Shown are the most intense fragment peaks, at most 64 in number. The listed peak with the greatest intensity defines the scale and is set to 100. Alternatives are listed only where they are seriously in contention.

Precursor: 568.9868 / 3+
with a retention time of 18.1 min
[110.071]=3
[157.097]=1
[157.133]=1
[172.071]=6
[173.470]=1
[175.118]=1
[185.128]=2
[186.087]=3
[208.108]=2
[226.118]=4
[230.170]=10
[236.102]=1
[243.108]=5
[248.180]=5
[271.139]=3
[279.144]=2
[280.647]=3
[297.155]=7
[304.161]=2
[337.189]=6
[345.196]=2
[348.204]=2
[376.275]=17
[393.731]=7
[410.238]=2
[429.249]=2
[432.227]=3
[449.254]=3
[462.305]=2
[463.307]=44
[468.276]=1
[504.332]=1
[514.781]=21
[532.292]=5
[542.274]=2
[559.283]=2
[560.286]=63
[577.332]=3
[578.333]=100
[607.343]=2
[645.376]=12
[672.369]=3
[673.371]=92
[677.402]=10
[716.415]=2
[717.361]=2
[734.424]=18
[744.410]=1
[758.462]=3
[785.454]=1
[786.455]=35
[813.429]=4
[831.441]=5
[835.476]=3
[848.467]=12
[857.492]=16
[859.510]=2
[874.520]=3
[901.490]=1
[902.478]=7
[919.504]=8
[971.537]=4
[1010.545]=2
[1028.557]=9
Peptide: (+229.16)-DSQILANGVDSK(+229.16), confident, 99%
Elemental formula: C67[13C]8H127N17[15N]2O25
Monoisotopic mass: 1703.9460 Da
Error: -4.3 ppm
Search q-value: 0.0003
From protein: Putative ribosomal protein (CTHT_0026460, G0S6J7)
Location: 97-108
Protein's organism: Chaetomium thermophilum
Order not fixed by the main ion series: none
Peak assignments:
157.10	internal-GV
157.13	internal-LA-CO
172.07	internal-NG
185.13	internal-LA
186.09	internal-AN
230.17	whole tag
243.11	internal-ANG
271.14	internal-NGV
345.20	b1
376.28	y1
432.23	b2
463.31	y2
532.29	a3
542.27	b3-H2O
560.29	b3
578.33	y3
645.38	a4
672.37	y11-NH3 2+
673.37	b4
677.40	y4
716.42	y5-H2O
734.42	y5
758.46	a5
786.46	b5
831.44	y6-NH3
848.47	y6
857.49	b6
901.49	y7-H2O
902.48	y7-NH3
919.50	y7
971.54	b7
1010.55	b8-H2O
1028.56	b8

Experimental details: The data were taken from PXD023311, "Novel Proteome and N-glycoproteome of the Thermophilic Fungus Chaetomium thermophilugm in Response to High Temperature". The origin of the sample is Thermochaetoides thermophila. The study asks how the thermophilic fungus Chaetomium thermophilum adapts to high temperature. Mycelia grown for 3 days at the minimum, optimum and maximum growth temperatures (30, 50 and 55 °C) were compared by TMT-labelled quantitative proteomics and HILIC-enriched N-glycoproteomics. enzyme=trypsin. Spectra were acquired by HCD fragmentation; the instrument was Q Exactive Plus.